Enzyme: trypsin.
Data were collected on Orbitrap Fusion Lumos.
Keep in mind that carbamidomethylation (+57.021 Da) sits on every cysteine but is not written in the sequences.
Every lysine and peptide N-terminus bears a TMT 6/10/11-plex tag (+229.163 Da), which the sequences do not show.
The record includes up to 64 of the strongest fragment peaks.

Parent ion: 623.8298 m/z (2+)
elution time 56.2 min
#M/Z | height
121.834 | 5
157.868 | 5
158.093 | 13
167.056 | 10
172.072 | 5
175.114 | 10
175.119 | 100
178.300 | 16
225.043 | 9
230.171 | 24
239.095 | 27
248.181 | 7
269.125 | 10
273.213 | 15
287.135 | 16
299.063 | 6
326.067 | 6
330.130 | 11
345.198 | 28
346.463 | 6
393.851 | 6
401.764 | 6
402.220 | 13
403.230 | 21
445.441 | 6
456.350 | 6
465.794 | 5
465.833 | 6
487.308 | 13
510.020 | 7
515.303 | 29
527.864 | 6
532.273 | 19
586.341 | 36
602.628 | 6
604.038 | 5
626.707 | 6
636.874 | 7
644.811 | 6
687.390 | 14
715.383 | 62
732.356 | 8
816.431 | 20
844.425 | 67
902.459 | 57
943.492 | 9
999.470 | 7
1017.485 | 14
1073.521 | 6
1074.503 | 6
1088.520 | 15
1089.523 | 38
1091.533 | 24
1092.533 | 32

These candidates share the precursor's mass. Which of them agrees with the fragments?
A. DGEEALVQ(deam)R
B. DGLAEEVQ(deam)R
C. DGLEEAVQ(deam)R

Selected: B, DGLAEEVQ(deam)R. In terms of matched b and y ions, the counts are 7 for A, 12 for B and 9 for C.

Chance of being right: 0.99
Annotated peaks:
m/z 158.093: y1-NH3
m/z 175.119: y1
m/z 230.171: whole tag
m/z 287.135: y2-NH3
m/z 330.130: internal AEE
m/z 345.198: b1
m/z 402.220: b2
m/z 403.230: y3
m/z 487.308: a3
m/z 515.303: b3
m/z 532.273: y4
m/z 586.341: b4
m/z 687.390: a5
m/z 715.383: b5
m/z 732.356: y6
m/z 816.431: a6
m/z 844.425: b6
m/z 902.459: y8
m/z 943.492: b7